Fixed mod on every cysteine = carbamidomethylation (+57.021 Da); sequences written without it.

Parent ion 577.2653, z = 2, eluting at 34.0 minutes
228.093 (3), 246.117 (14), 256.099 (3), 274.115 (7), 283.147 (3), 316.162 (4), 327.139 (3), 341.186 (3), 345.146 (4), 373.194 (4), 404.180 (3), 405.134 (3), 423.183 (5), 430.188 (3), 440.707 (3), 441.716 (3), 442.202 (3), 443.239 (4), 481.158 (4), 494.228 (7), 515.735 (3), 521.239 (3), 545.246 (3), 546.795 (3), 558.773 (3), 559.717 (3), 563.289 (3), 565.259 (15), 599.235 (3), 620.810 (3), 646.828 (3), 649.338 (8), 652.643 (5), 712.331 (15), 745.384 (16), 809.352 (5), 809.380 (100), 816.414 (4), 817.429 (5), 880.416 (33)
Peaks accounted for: 423.183 (y3 +M[Oxidation]EK); 494.228 (y4 +A); 565.259 (y5 +A); 712.331 (y6 +F); 809.380 (y7 +P); 880.416 (y8 +A); 440.707 (y8(2+)); 274.115 (b2 +SW); 345.146 (b3 +A); 442.202 (b4 +P); 745.384 (y7-64); 816.414 (y8-64); 327.139 (b3-18); 246.117 (a2); 316.162 (int APF)
Proposed peptide: SWAPFAAM[Oxidation]EK
Confidence: 0.99
Chemical formula: C53H76N12O15S; Share of listed intensity explained: 73%; Backbone bonds with an ion: 6 of 9; Residues whose order the peaks leave open: S1-W2, M8-K10

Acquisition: Protein cleavage by trypsin.